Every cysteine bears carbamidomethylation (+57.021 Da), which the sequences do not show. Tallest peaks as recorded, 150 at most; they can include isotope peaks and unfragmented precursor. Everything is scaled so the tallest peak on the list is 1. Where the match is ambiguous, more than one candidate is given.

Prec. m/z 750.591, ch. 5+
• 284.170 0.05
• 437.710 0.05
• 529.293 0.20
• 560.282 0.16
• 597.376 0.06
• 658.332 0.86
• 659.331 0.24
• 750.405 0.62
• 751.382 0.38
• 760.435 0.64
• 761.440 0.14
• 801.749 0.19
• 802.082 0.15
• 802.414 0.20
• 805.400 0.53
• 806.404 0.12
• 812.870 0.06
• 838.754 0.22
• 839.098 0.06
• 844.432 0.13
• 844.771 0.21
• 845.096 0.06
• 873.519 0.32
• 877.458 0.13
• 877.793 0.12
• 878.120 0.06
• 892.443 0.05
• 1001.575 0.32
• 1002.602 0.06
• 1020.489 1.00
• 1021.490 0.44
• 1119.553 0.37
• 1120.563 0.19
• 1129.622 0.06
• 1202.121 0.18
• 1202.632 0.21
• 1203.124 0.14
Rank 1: RMQIEFSQVVQGETDRLGLEMTAQQIYSLLHK
Estimated probability: 90%
Modifications: none | Chemical formula: C163H266N46O51S2 | Theoretical neutral mass: 3747.9077 Da | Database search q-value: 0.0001 | From protein: 2-isopropylmalate synthase (leuA, Q88P28) | Position in protein: 403-434 | Taxon: Pseudomonas putida | Observed mass: 3747.919 Da | Residues the ladder does not order: R1-I4, G12-A23, S28-L30, H31-K32
Labelled peaks: 1020.489 -> b8, 658.332 -> b5, 760.435 -> y6, 805.400 -> b6, 1021.490 -> b8 isotope, 1119.553 -> b9, 1001.575 -> y8, 873.519 -> y7, 659.331 -> b5 isotope, 844.771 -> y22+++ isotope, 1202.632 -> y21++ isotope, 802.414 -> y21+++ 2nd isotope, 529.293 -> b4, 801.749 -> y21+++, 1120.563 -> b9 isotope, 1202.121 -> y21++, 560.282 -> b9++, 802.082 -> y21+++ isotope, 761.440 -> y6 isotope, 1203.124 -> y21++ 2nd isotope, 877.458 -> y23+++, 844.432 -> y22+++, 877.793 -> y23+++ isotope, 806.404 -> b6 isotope, 597.376 -> y5, 1129.622 -> y9, 437.710 -> b7-H2O++, 284.170 -> y2, 892.443 -> b7

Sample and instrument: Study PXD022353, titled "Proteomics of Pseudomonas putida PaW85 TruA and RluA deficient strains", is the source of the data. Biological source: Pseudomonas putida KT2440. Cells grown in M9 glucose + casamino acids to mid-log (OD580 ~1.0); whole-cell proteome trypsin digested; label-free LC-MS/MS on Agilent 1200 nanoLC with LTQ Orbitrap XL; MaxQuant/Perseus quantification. Sample conditions: strain: PaW85 (KT2440 isogenic); material: whole cells; genotype: wild type; medium: M9 glucose + casamino acids; time: mid-log phase. Digestion: trypsin. MS/MS acquired on LTQ Orbitrap XL.